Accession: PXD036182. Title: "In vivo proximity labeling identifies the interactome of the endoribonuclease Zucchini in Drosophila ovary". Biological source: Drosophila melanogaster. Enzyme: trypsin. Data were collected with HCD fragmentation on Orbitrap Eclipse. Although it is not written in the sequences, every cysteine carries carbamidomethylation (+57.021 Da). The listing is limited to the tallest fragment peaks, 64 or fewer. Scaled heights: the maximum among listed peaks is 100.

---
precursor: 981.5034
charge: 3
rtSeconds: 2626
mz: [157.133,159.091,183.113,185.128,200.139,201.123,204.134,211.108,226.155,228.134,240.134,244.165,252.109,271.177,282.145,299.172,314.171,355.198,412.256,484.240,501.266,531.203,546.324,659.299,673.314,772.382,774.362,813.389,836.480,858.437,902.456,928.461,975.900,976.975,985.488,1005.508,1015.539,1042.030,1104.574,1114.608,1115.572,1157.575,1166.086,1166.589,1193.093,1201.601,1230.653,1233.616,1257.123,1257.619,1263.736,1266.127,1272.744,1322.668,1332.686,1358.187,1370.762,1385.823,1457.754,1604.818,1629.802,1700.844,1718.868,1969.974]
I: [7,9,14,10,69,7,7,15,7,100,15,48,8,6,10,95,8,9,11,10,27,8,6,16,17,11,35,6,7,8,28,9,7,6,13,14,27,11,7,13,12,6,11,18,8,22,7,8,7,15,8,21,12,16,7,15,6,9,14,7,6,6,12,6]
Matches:
1. NLAIEATFINHNFSQQVLKTGDQEPK	99%
Mods: none
Theoretical neutral mass: 2941.4934 Da
Bonds covered: 20 of 25
Protein's organism: Drosophila melanogaster
Residues the ladder does not order: N1-L2, S14-Q15, G21-D22, Q23-E24, P25-K26
Fragment matches: LA-CO internal (157.13) | LA internal (185.13) | a2 (200.14) | b2-NH3 (211.11) | y2-H2O (226.16) | b2 (228.13) | y2 (244.17) | NH internal (252.11) | a3 (271.18) | b3-NH3 (282.15) | b3 (299.17) | AIE internal (314.17) | y3-H2O (355.20) | b4 (412.26) | y4-NH3 (484.24) | y4 (501.27) | y6 (673.31) | y7 (774.36) | y8 (902.46) | y16²⁺ (928.46) | y17-NH3²⁺ (976.98) | y17²⁺ (985.49) | y9 (1015.54) | y18²⁺ (1042.03) | y10 (1114.61) | y19²⁺ (1115.57) | y20-NH3²⁺ (1157.58) | y20²⁺ (1166.09) | y20²⁺+i (1166.59) | y21-NH3²⁺ (1193.09) | y21²⁺ (1201.60) | y22-H2O²⁺ (1257.12) | y22-NH3²⁺ (1257.62) | y22²⁺ (1266.13) | y23²⁺ (1322.67) | y24²⁺ (1358.19) | y13 (1457.75) | y14 (1604.82) | b15 (1700.84) | y15 (1718.87) | y17 (1969.97)